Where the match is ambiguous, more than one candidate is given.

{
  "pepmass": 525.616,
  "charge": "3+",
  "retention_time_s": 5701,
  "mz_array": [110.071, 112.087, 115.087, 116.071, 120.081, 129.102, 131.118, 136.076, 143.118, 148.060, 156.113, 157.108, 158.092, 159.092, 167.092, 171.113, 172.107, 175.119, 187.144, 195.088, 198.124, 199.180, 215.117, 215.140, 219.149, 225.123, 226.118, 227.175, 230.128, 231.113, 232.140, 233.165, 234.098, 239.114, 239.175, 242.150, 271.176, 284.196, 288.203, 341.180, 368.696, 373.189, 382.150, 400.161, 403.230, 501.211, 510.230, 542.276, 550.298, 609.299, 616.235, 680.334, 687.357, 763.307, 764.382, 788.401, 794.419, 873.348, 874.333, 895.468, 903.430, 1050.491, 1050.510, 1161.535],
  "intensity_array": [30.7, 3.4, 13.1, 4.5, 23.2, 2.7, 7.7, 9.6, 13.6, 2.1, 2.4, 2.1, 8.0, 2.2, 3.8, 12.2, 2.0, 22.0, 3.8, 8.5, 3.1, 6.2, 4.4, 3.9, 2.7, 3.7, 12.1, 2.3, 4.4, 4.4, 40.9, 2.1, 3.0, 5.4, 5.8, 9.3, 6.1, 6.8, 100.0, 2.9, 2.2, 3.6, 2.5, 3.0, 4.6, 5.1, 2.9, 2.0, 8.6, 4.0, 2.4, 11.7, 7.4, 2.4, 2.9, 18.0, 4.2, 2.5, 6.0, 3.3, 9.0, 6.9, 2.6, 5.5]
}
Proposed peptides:
* IGILQFDTHFDLR [confident, 99%]
Backbone bonds with an ion: 10 of 12 | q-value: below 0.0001 | Protein: Arginase family protein (BG04_3892, A0A0B6AKI3) | Order taken from the database: I1-G2, L4-Q5
Interpreted peaks: y1 (175.119) | y2 (288.203) | y3 (403.230) | y4 (550.298) | y5 (687.357) | y6 (788.401) | y7 (903.430) | y8 (1050.491) | b2 (171.113) | b3 (284.196) | y1-H2O (157.108) | y1-NH3 (158.092) | y2-NH3 (271.176) | y9-NH3 (1161.535) | a2 (143.118) | internal IL-CO (199.180) | internal IL (227.175) | internal TH (239.114) | internal LQ (242.150) | internal HFD (400.161) | internal FDTH (501.211) | immonium H (110.071) | immonium R-NH3 (112.087) | immonium F (120.081)

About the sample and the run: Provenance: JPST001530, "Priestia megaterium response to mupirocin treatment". Sample from Priestia megaterium NBRC 15308 = ATCC 14581. Digestion: trypsin. What were the spectra measured on? Q Exactive.